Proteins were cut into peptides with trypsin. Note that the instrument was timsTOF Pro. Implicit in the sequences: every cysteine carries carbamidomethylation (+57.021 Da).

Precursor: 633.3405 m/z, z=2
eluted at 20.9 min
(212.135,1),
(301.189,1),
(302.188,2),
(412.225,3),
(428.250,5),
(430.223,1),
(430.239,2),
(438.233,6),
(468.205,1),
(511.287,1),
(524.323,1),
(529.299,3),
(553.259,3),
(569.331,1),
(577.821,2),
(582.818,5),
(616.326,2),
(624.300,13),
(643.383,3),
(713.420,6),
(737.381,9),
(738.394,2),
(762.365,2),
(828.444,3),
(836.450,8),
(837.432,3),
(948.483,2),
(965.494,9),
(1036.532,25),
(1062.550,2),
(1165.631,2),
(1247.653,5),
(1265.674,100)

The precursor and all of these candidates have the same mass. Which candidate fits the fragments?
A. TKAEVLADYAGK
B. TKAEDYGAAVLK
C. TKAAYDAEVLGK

It is A, TKAEVLADYAGK.

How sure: very strong
What each peak is:
- y4, 438.233
- y5, 553.259
- y6, 624.300
- y7, 737.381
- y8, 836.450
- y9, 965.494
- y10, 1036.532
- y11++, 582.818
- b3, 301.189
- b4, 430.223
- b5, 529.299
- b7, 713.420
- b8, 828.444
- b10, 1062.550
- b4-H2O, 412.225
- b5-H2O, 511.287
- prec, 1265.674
- internal-KAEV, 428.250